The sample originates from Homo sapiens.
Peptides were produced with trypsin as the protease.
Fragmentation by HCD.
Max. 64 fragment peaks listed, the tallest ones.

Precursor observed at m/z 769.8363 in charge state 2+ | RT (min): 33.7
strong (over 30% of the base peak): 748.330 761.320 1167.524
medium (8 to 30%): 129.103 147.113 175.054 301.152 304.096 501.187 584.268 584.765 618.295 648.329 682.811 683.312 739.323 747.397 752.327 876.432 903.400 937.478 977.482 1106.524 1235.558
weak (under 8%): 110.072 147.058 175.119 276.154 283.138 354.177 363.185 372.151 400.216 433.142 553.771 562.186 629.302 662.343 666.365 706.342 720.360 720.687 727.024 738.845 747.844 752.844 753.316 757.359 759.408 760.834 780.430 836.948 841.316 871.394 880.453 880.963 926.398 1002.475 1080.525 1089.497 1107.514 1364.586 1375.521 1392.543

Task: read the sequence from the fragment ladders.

With a charge of 2+, the precursor at m/z 769.8363 amounts to 1537.658 Da as a neutral molecule.

y ladder from the C-terminus, baseline water + proton = 19.018:
y1 147.113: +128.095 = K
y2 276.154: +129.041 = E
y3 363.185: +87.031 = S
y5 648.329: +285.144 = a gap that fits E + R, or V + W (order open)
y6 747.397: +99.068 = V
y7 876.432: +129.035 = E
y8 977.482: +101.050 = T
y9 1106.524: +129.042 = E
y10 1235.558: +129.034 = E
What is left from the last y ion to MH+: 303.11 = a gap (residues unknown)

b series, N-terminal residue first, counted from a proton (1.007):
b? 175.054: +174.047 = maybe S + S
b? 304.096: +129.042 = E
b? 433.142: +129.046 = E
b? 562.186: +129.044 = E
b? 1392.543: +830.357 = a gap (residues unknown)
Remainder from the last b ion to MH+ minus water: 128.11 = K

Putting the steps together: [174.047 Da]EEETEV[285.144 Da]SEK. This is not a full sequence.

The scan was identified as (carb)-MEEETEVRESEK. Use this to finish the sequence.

Gap 174.047 -> (carb)-M (174.046)
Gap 285.144 -> RE (285.144)
The peptide's calculated mass is 1537.657 Da.

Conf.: very strong, 99%
Fragment matches: 129.103 = y1-H2O; 147.058 = a1; 147.113 = y1; 175.054 = b1; 276.154 = y2; 304.096 = b2; 363.185 = y3; 433.142 = b3; 553.771 = y9^2; 562.186 = b4; 618.295 = y10^2; 648.329 = y5; 682.811 = y11^2; 683.312 = y11^2 isotope; 747.397 = y6; 760.834 = precursor-H2O^2; 761.320 = precursor-NH3^2; 876.432 = y7; 977.482 = y8; 1089.497 = y9-NH3; 1106.524 = y9; 1235.558 = y10; 1375.521 = b11-NH3; 1392.543 = b11